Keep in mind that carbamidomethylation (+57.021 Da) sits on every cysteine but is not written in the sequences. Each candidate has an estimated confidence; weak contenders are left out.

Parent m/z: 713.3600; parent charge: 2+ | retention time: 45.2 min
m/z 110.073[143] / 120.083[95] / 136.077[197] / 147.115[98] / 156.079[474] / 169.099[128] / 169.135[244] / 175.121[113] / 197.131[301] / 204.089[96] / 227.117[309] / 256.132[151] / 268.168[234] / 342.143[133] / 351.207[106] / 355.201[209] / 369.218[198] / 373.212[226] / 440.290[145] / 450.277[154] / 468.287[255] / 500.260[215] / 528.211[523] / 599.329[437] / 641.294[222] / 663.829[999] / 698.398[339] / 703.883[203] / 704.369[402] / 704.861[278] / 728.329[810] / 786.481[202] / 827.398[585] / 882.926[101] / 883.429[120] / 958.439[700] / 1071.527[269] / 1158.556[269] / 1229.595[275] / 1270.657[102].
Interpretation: VPASLMVSLGEDAH (99%)
Modified residues: none
Precursor mass error: +5.9 ppm
Intensity explained: 80%
Source protein: B-cell antigen receptor complex-associated protein alpha chain (CD79A, P11912)
Taxon: Homo sapiens
Stretches of unproven order: G10-E11
Peak labels:
156.08: y1
227.12: y2
342.14: y3
528.21: y5
641.29: y6
728.33: y7
827.40: y8
958.44: y9
1071.53: y10
1158.56: y11
1229.60: y12
663.83: y13++
197.13: b2
268.17: b3
355.20: b4
468.29: b5
599.33: b6
698.40: b7
1270.66: b13
450.28: b5-H2O
169.14: a2
440.29: a5
169.10: int(PA)
256.13: int(PAS)
369.22: int(PASL)
500.26: int(PASLM)
110.07: immonium H

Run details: Taxon: Homo sapiens. Ions fragmented via HCD.